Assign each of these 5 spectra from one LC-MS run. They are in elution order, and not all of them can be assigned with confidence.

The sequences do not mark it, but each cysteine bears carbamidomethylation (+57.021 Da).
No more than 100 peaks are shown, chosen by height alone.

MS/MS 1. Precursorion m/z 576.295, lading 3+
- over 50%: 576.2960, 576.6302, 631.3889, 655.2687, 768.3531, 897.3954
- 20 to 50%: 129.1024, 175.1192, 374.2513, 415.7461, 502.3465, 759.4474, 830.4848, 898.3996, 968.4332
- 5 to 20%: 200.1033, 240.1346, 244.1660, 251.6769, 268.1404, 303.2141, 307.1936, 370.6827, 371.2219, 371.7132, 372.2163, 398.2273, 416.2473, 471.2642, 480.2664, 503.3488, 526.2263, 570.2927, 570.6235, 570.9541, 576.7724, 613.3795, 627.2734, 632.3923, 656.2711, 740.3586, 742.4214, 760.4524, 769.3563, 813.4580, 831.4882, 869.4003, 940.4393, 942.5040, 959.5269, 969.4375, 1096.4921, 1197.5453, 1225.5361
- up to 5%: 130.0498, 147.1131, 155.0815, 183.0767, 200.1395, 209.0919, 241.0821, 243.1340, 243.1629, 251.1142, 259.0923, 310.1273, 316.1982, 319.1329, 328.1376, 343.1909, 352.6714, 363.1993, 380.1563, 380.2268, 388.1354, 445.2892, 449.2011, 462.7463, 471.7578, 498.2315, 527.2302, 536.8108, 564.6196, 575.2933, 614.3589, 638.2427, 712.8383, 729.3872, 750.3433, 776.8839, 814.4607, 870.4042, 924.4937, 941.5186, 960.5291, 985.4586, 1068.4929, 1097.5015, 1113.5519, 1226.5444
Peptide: (pyro)-QREEEIEAQEKAKR
ID confidence: confident
Formula: C71H119N23O27
Matched intensity: 89%
Annotation: [(175.1192, "y1"), (303.2141, "y2"), (374.2513, "y3"), (502.3465, "y4"), (251.6769, "y4²⁺"), (631.3889, "y5"), (316.1982, "y5²⁺"), (759.4474, "y6"), (380.2268, "y6²⁺"), (830.4848, "y7"), (415.7461, "y7²⁺"), (959.5269, "y8"), (480.2664, "y8²⁺"), (536.8108, "y9²⁺"), (268.1404, "b2"), (526.2263, "b4"), (655.2687, "b5"), (328.1376, "b5²⁺"), (768.3531, "b6"), (897.3954, "b7"), (449.2011, "b7²⁺"), (968.4332, "b8"), (1096.4921, "b9"), (1225.5361, "b10"), (712.8383, "b12²⁺"), (776.8839, "b13²⁺"), (243.1629, "y4-NH3²⁺"), (613.3795, "y5-H2O"), (614.3589, "y5-NH3"), (307.1936, "y5-H2O²⁺"), (742.4214, "y6-NH3"), (371.2219, "y6-H2O²⁺"), (371.7132, "y6-NH3²⁺"), (813.4580, "y7-NH3"), (941.5186, "y8-H2O"), (942.5040, "y8-NH3"), (471.2642, "y8-H2O²⁺"), (471.7578, "y8-NH3²⁺"), (251.1142, "b2-NH3"), (380.1563, "b3-NH3"), (638.2427, "b5-NH3"), (319.1329, "b5-H2O²⁺"), (750.3433, "b6-H2O"), (498.2315, "a4"), (627.2734, "a5"), (740.3586, "a6"), (869.4003, "a7"), (940.4393, "a8"), (1068.4929, "a9"), (1197.5453, "a10"), (570.2927, "precursor-H2O³⁺"), (570.6235, "precursor-NH3³⁺"), (576.2960, "precursor³⁺"), (200.1033, "AQ internal"), (200.1395, "KA internal"), (241.0821, "EE-H2O internal"), (243.1340, "EI internal"), (259.0923, "EE internal"), (388.1354, "EEE internal"), (372.2163, "y6-NH3²⁺ 13C"), (416.2473, "y7²⁺ 13C"), (503.3488, "y4 13C"), (527.2302, "b4 13C"), (570.9541, "precursor-NH3³⁺ 13C"), (576.6302, "precursor³⁺ 13C"), (632.3923, "y5 13C"), (656.2711, "b5 13C"), (760.4524, "y6 13C"), (769.3563, "b6 13C"), (814.4607, "y7-NH3 13C"), (831.4882, "y7 13C"), (870.4042, "a7 13C"), (898.3996, "b7 13C"), (960.5291, "y8 13C"), (969.4375, "b8 13C"), (1097.5015, "b9 13C"), (1226.5444, "b10 13C")]

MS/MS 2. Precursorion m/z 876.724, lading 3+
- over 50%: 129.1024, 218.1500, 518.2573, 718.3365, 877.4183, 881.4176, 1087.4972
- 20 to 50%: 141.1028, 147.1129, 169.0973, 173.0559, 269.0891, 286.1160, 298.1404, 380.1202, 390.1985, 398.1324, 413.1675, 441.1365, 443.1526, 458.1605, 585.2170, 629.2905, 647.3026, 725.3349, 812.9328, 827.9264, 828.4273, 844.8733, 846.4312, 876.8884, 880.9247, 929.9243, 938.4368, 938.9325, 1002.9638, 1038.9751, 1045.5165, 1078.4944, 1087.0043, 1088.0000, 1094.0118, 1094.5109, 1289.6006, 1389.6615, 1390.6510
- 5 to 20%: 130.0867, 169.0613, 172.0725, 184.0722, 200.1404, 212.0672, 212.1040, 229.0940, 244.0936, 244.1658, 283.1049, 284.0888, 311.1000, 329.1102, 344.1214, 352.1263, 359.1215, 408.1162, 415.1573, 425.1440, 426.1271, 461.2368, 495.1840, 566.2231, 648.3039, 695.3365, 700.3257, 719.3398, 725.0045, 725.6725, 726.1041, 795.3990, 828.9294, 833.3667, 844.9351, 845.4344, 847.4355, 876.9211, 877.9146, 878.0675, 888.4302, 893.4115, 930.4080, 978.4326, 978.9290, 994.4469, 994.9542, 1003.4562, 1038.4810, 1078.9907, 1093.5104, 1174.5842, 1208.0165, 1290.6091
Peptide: EGNNPAENGDAK(ac)TDQAQKAEGAGDAK
ID confidence: tentative
Other contenders: (ac)-EGNNPAENGDAKTDQAQKAEGAGDAK - doubtful
Localization is not certain.
Annotation (top candidate): [(147.1129, "y1"), (218.1500, "y2"), (390.1985, "y4"), (461.2368, "y5"), (518.2573, "y6"), (647.3026, "y7"), (718.3365, "y8"), (846.4312, "y9"), (1389.6615, "y14"), (695.3365, "y14²⁺"), (415.1573, "b4"), (129.1024, "y1-H2O"), (130.0867, "y1-NH3"), (200.1404, "y2-H2O"), (629.2905, "y7-H2O"), (700.3257, "y8-H2O"), (828.4273, "y9-H2O"), (893.4115, "y18-NH3²⁺"), (169.0613, "b2-H2O"), (283.1049, "b3-H2O"), (284.0888, "b3-NH3"), (398.1324, "b4-NH3"), (495.1840, "b5-NH3"), (566.2231, "b6-NH3"), (244.0936, "GDA internal"), (286.1160, "GNN internal"), (298.1404, "PAE internal"), (648.3039, "y7 13C"), (719.3398, "y8 13C"), (847.4355, "y9 13C")]

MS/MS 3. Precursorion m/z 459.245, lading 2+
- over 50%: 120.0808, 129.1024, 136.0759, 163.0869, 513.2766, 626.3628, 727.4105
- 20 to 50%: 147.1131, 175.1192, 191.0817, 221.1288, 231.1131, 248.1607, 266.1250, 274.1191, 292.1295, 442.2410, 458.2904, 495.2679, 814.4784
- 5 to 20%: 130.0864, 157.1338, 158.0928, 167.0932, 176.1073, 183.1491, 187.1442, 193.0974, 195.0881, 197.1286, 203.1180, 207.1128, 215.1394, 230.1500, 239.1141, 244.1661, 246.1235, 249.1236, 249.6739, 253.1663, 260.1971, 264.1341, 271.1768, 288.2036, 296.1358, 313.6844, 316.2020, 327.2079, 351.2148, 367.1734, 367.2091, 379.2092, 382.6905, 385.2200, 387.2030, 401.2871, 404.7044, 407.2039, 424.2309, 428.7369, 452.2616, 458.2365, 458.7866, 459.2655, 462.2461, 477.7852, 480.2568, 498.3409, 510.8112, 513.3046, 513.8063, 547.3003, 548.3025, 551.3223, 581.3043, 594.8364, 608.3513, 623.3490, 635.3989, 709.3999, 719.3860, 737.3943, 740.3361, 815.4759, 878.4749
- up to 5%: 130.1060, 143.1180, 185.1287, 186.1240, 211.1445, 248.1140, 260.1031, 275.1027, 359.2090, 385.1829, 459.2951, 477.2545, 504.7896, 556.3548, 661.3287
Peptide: (carb)-FTLAGHTK
ID confidence: confident
Formula: C41H64N12O12
Matched intensity: 59%
Annotation: [(147.1131, "y1"), (248.1607, "y2"), (385.2200, "y3"), (442.2410, "y4"), (513.2766, "y5"), (626.3628, "y6"), (313.6844, "y6²⁺"), (727.4105, "y7"), (191.0817, "b1"), (292.1295, "b2"), (129.1024, "y1-H2O"), (130.0864, "y1-NH3"), (230.1500, "y2-H2O"), (367.2091, "y3-H2O"), (424.2309, "y4-H2O"), (495.2679, "y5-H2O"), (608.3513, "y6-H2O"), (709.3999, "y7-H2O"), (274.1191, "b2-H2O"), (387.2030, "b3-H2O"), (163.0869, "a1"), (264.1341, "a2"), (157.1338, "LA-CO internal"), (167.0932, "GH-CO internal"), (185.1287, "LA internal"), (187.1442, "TL-CO internal"), (195.0881, "GH internal"), (197.1286, "TL-H2O internal"), (215.1394, "TL internal"), (239.1141, "HT internal"), (266.1250, "AGH internal"), (296.1358, "GHT internal"), (367.1734, "AGHT internal"), (379.2092, "LAGH internal"), (120.0808, "imm. F"), (130.1060, "y1-H2O 13C")]

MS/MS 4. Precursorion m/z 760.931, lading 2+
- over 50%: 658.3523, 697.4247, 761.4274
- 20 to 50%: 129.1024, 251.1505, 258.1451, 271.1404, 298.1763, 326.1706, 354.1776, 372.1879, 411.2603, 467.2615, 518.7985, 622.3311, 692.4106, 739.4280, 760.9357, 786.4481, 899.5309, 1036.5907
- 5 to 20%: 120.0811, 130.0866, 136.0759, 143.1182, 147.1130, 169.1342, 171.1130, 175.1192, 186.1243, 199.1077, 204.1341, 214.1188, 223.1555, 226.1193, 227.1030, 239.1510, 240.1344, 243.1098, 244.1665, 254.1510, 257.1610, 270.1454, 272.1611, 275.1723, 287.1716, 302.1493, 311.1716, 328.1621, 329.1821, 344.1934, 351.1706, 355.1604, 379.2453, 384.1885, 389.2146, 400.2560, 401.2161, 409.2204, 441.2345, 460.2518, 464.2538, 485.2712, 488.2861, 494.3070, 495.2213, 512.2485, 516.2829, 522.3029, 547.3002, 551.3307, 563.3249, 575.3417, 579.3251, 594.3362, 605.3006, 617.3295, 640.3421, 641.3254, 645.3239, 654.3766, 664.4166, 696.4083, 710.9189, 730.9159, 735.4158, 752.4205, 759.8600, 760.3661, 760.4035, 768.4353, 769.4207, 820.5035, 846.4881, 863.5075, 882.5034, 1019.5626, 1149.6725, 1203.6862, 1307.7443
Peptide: (carb)-GIGTLHLKPTANQK
ID confidence: confident
Formula: C66H113N21O20
Matched intensity: 57%
Annotation: [(147.1130, "y1"), (275.1723, "y2"), (389.2146, "y3"), (460.2518, "y4"), (658.3523, "y6"), (786.4481, "y7"), (899.5309, "y8"), (1036.5907, "y9"), (518.7985, "y9²⁺"), (1149.6725, "y10"), (575.3417, "y10²⁺"), (1307.7443, "y12"), (654.3766, "y12²⁺"), (710.9189, "y13²⁺"), (214.1188, "b2"), (271.1404, "b3"), (372.1879, "b4"), (485.2712, "b5"), (622.3311, "b6"), (735.4158, "b7"), (863.5075, "b8"), (129.1024, "y1-H2O"), (130.0866, "y1-NH3"), (257.1610, "y2-H2O"), (258.1451, "y2-NH3"), (640.3421, "y6-H2O"), (641.3254, "y6-NH3"), (768.4353, "y7-H2O"), (769.4207, "y7-NH3"), (882.5034, "y8-NH3"), (1019.5626, "y9-NH3"), (354.1776, "b4-H2O"), (467.2615, "b5-H2O"), (846.4881, "b8-NH3"), (522.3029, "b10-H2O²⁺"), (186.1243, "a2"), (344.1934, "a4"), (594.3362, "a6"), (752.4205, "precursor-NH3²⁺"), (760.9357, "precursor²⁺"), (143.1182, "IG-CO internal"), (171.1130, "IG internal"), (199.1077, "PT internal"), (223.1555, "LH-CO internal"), (243.1098, "NQ internal"), (251.1505, "LH internal"), (254.1510, "IGT-H2O internal"), (270.1454, "PTA internal"), (272.1611, "IGT internal"), (379.2453, "HLK internal"), (384.1885, "PTAN internal"), (409.2204, "GTLH internal"), (512.2485, "PTANQ internal")]

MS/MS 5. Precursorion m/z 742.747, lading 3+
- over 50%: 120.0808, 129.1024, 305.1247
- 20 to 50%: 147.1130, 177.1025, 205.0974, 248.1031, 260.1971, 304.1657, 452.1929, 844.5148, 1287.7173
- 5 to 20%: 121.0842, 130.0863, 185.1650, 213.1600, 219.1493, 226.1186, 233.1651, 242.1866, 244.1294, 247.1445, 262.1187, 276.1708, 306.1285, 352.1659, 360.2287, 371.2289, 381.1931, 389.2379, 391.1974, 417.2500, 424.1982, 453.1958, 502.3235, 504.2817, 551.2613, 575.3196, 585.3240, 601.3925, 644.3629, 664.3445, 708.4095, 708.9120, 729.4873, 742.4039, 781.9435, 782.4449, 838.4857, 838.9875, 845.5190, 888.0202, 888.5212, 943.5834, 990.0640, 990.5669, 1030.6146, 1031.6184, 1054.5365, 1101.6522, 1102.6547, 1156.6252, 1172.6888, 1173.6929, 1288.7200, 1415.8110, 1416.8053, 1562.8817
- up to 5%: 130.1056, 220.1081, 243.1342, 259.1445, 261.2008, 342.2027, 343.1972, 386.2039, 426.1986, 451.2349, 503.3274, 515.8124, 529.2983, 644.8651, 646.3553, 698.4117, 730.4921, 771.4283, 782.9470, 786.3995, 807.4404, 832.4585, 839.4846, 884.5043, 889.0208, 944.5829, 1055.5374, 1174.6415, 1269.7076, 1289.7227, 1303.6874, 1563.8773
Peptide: (carb)-GFGFVLFKDAASVDKVLELK
ID confidence: confident
Formula: C105H164N24O29
Matched intensity: 91%
Annotation: [(147.1130, "y1"), (260.1971, "y2"), (389.2379, "y3"), (502.3235, "y4"), (601.3925, "y5"), (729.4873, "y6"), (844.5148, "y7"), (943.5834, "y8"), (1030.6146, "y9"), (515.8124, "y9²⁺"), (1101.6522, "y10"), (1172.6888, "y11"), (1287.7173, "y12"), (644.3629, "y12²⁺"), (1415.8110, "y13"), (708.4095, "y13²⁺"), (1562.8817, "y14"), (781.9435, "y14²⁺"), (838.4857, "y15²⁺"), (888.0202, "y16²⁺"), (990.0640, "y18²⁺"), (248.1031, "b2"), (305.1247, "b3"), (452.1929, "b4"), (551.2613, "b5"), (664.3445, "b6"), (1054.5365, "b9"), (129.1024, "y1-H2O"), (130.0863, "y1-NH3"), (242.1866, "y2-H2O"), (371.2289, "y3-H2O"), (1269.7076, "y12-H2O"), (220.1081, "a2"), (424.1982, "a4"), (177.1025, "FG-CO internal"), (185.1650, "VL-CO internal"), (205.0974, "FG internal"), (213.1600, "VL internal"), (219.1493, "FV-CO internal"), (243.1342, "LE internal"), (244.1294, "KD internal"), (247.1445, "FV internal"), (276.1708, "FK internal"), (304.1657, "GFV internal"), (342.2027, "VLE internal"), (343.1972, "VDK internal"), (352.1659, "FGF internal"), (360.2287, "FVL internal"), (386.2039, "KDAA internal"), (391.1974, "FKD internal"), (417.2500, "GFVL internal"), (451.2349, "FGFV internal"), (504.2817, "LFKD internal"), (120.0808, "imm. F"), (121.0842, "imm. F 13C"), (130.1056, "y1-H2O 13C"), (261.2008, "y2 13C"), (306.1285, "b3 13C"), (453.1958, "b4 13C"), (503.3274, "y4 13C"), (644.8651, "y12²⁺ 13C"), (708.9120, "y13²⁺ 13C"), (730.4921, "y6 13C"), (782.4449, "y14²⁺ 13C"), (782.9470, "y14²⁺ 13C2"), (838.9875, "y15²⁺ 13C"), (839.4846, "y15²⁺ 13C2"), (845.5190, "y7 13C"), (888.5212, "y16²⁺ 13C"), (889.0208, "y16²⁺ 13C2"), (944.5829, "y8 13C"), (990.5669, "y18²⁺ 13C"), (1031.6184, "y9 13C"), (1055.5374, "b9 13C"), (1102.6547, "y10 13C"), (1173.6929, "y11 13C"), (1288.7200, "y12 13C"), (1289.7227, "y12 13C2"), (1416.8053, "y13 13C"), (1563.8773, "y14 13C")]

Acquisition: Sample origin: Homo sapiens. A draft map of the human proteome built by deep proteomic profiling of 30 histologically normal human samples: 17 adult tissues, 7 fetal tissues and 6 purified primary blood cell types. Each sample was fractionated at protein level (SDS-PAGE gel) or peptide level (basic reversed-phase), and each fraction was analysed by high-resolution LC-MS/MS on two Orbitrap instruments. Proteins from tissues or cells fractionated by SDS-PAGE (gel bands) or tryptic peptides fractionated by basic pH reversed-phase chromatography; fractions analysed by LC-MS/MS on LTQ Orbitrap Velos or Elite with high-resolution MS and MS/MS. The sample: clinical group: histologically normal; time: adult; material: natural killer cells; extract: basic reversed-phase peptide fractionation; method: basic reversed-phase fractionation, LTQ Orbitrap Elite; fraction: 07. Proteins were digested with trypsin. Fragmentation was done with HCD.